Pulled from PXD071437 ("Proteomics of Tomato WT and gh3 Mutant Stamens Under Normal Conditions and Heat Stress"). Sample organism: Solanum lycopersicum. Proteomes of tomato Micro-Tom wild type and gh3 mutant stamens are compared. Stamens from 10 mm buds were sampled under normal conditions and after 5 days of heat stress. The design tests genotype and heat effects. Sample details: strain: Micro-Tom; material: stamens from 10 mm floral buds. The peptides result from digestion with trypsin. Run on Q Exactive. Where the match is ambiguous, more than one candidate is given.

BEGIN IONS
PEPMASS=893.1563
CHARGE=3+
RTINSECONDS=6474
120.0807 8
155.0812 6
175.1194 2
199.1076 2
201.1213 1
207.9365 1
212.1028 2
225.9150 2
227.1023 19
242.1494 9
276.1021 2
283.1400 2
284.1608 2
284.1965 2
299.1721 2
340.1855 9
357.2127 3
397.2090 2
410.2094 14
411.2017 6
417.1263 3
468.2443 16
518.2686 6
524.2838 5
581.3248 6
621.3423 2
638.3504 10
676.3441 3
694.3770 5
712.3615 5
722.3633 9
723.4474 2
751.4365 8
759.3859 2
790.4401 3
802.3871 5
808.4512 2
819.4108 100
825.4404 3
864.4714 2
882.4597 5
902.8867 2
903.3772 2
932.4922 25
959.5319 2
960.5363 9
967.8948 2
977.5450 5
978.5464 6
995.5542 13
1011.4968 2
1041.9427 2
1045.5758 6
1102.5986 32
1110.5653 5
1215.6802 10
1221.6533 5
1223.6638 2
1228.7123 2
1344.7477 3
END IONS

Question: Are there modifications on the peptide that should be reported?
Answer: No modifications to list.

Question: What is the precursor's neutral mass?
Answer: 2676.447 Da, the result of (m/z minus 1.00728) times 3.

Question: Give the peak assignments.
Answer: 120.0807 -> immonium F | 155.0812 -> int(PG) | 175.1194 -> y1 | 199.1076 -> int(TP) | 201.1213 -> b2 | 212.1028 -> int(PN) | 227.1023 -> int(PE) | 242.1494 -> int(QL) | 283.1400 -> int(PNA) | 284.1608 -> b3-H2O | 284.1965 -> int(LGL) | 299.1721 -> int(QLG) | 340.1855 -> int(LPE) | 397.2090 -> int(GLPE) | 410.2094 -> y8++ | 468.2443 -> int(PELQ) | 518.2686 -> y5 | 524.2838 -> int(PNAQL) | 581.3248 -> int(PELQL) | 638.3504 -> int(PELQLG) | 712.3615 -> b7 | 722.3633 -> y7 | 802.3871 -> y8-NH3 | 819.4108 -> y8 | 825.4404 -> b8 | 882.4597 -> b9 | 932.4922 -> y9 | 977.5450 -> b10-H2O | 978.5464 -> b10-H2O 13C | 995.5542 -> b10 | 1045.5758 -> y10 | 1102.5986 -> y11 | 1215.6802 -> y12 | 1221.6533 -> b12

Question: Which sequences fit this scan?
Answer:
  ISTPNAQLGLPELQLGILPGFGGTQR: 99%